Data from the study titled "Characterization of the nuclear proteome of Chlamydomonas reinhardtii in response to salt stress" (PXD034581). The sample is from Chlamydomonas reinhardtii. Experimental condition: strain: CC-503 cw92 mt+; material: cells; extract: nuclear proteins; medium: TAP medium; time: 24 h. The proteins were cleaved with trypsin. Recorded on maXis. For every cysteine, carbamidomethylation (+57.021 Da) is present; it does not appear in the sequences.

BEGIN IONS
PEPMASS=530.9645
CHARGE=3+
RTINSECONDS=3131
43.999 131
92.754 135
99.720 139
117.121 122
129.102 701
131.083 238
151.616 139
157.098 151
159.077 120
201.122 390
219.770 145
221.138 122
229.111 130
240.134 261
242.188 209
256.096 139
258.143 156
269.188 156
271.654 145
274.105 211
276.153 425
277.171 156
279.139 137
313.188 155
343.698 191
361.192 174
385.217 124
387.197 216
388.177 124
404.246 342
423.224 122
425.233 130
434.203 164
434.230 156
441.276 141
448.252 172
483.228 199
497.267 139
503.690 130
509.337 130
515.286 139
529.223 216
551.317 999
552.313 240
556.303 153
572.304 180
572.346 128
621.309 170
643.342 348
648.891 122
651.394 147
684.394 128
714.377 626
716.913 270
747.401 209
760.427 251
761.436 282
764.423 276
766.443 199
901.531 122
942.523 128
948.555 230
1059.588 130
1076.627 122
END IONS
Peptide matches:
- ASDLKQALNVFKEK: 99%
Calculated mass: 1589.8777 Da; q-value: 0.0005; Organism: Chlamydomonas reinhardtii; Neutral mass: 1589.872 Da; Order not shown by the fragments: L4-K5, N9-V10, E13-K14
Labelled peaks:
y2: 276.153
y3: 404.246
y4: 551.317
y6: 764.423
y8: 948.555
y9: 1076.627
y12++: 716.913
y13++: 760.427
b2: 159.077
b3: 274.105
b5: 515.286
b5++: 258.143
b6: 643.342
b7: 714.377
y1-H2O: 129.102
y6-NH3: 747.401
y9-NH3: 1059.588
b3-H2O: 256.096
b5-H2O: 497.267
a2: 131.083
int. LK: 242.188
int. QAL: 313.188